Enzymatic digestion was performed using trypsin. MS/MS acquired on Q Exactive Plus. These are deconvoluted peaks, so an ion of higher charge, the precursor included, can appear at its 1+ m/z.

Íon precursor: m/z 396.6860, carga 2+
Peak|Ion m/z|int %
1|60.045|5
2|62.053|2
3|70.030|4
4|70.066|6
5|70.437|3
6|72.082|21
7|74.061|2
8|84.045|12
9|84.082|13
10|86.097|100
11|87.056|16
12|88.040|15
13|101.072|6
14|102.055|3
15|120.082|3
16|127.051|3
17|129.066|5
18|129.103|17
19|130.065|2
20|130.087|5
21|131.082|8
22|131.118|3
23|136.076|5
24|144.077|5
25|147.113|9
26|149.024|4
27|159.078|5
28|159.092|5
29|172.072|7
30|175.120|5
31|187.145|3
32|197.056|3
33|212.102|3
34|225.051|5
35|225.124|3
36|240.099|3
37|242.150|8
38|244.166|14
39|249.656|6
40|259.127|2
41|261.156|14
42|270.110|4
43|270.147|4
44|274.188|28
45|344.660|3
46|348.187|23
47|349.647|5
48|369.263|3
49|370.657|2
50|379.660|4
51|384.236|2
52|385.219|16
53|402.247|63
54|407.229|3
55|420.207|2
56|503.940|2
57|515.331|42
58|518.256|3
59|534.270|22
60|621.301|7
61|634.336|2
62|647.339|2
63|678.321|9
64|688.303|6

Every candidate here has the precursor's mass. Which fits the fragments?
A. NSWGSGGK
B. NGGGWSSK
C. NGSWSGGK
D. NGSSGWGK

C, i.e. NGSWSGGK. Tally of matched b and y ions: 4 for A, 4 for B, 7 for C and 5 for D.

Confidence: confident
Peak assignments: 147.11 [y1] | 261.16 [y3] | 348.19 [y4] | 534.27 [y5] | 621.30 [y6] | 678.32 [y7] | 172.07 [b2] | 129.10 [y1-H2O] | 130.09 [y1-NH3] | 259.13 [y5-NH3(2+)] | 87.06 [a1] | 144.08 [a2] | 60.05 [immonium S] | 84.08 [immonium K-NH3] | 159.09 [immonium W]